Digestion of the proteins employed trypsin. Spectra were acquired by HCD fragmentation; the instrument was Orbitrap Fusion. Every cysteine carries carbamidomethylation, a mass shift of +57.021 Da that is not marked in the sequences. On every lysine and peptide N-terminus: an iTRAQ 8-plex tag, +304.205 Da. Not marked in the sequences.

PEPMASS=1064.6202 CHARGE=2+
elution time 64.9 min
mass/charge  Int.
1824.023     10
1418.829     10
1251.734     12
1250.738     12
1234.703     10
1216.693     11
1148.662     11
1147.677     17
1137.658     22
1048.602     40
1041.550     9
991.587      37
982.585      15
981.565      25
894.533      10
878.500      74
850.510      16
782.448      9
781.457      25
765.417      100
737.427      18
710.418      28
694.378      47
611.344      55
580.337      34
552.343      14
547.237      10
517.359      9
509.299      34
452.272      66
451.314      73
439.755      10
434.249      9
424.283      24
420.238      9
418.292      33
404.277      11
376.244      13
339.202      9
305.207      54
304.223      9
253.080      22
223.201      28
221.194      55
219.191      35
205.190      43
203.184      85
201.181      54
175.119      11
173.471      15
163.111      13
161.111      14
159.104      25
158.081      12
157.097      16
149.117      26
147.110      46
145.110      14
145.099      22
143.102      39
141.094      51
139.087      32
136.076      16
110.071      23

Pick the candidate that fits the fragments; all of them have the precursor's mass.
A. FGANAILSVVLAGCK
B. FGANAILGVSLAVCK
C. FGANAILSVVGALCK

Best fit: B

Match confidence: very strong
Fragment matches: internal-GV (157.097), a1 (424.283), y1 (451.314), b2 (509.299), a3 (552.343), b3 (580.337), y2 (611.344), b4 (694.378), y3 (710.418), b5 (765.417), y4 (781.457), a6 (850.510), b6 (878.500), y5 (894.533), y6 (981.565), b7 (991.587), b8 (1048.602), y8 (1137.658), b9 (1147.677), b10-18 (1216.693), b10 (1234.703), y9 (1250.738), y9+i (1251.734), b12 (1418.829)